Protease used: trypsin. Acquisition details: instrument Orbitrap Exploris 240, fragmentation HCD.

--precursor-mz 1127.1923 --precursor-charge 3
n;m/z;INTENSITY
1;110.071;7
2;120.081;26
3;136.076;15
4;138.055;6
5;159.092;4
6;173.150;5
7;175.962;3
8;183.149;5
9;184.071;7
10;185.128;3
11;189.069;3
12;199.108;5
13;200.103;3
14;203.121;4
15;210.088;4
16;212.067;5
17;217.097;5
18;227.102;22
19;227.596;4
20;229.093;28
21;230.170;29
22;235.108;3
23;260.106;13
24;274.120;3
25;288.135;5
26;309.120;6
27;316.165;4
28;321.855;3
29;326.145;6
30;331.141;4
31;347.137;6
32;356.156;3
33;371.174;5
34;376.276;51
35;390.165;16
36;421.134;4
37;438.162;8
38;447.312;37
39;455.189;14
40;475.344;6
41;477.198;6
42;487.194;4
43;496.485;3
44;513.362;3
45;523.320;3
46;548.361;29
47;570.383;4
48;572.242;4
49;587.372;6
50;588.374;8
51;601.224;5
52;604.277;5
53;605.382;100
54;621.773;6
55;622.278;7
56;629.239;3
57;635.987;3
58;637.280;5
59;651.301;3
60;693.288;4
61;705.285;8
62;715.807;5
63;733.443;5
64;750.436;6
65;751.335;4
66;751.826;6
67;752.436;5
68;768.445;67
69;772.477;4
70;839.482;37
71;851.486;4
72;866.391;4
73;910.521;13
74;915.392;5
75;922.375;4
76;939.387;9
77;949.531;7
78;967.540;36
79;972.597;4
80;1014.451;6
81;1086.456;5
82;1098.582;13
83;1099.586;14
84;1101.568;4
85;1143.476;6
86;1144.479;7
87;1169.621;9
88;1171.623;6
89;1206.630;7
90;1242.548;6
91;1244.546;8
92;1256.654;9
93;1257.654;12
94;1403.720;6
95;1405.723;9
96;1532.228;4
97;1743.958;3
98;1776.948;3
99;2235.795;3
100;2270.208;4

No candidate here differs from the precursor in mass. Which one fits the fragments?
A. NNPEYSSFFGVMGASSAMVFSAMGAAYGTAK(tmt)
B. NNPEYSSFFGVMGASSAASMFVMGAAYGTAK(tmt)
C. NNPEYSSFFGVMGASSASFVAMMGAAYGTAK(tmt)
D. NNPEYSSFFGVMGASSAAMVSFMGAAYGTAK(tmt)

(A)
Matched b and y ions per candidate: 20 for A, 17 for B, 17 for C and 17 for D.

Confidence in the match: 99%
Assignments:
  376.276 y1
  447.312 y2
  548.361 y3
  605.382 y4
  768.445 y5
  839.482 y6
  910.521 y7
  967.540 y8
  1098.582 y9
  1169.621 y10
  1256.654 y11
  1403.720 y12
  229.093 b2
  326.145 b3
  455.189 b4
  705.285 b6
  939.387 b8
  1086.456 b9
  1143.476 b10
  1242.548 b11
  587.372 y4-H2O
  750.436 y5-H2O
  949.531 y8-H2O
  212.067 b2-NH3
  309.120 b3-NH3
  438.162 b4-NH3
  601.224 b5-NH3
  189.069 internal MG
  199.108 internal PE-CO
  200.103 internal GAA
  217.097 internal SF-H2O
  227.102 internal PE
  235.108 internal SF
  260.106 internal MGA
  288.135 internal GVM
  331.141 internal AMGA
  347.137 internal MGAS
  390.165 internal PEY
  477.198 internal PEYS
  120.081 Imm-F
  136.076 Imm-Y
  230.170 tag ion
  1099.586 y9 isotope
  1144.479 b10 isotope
  1257.654 y11 isotope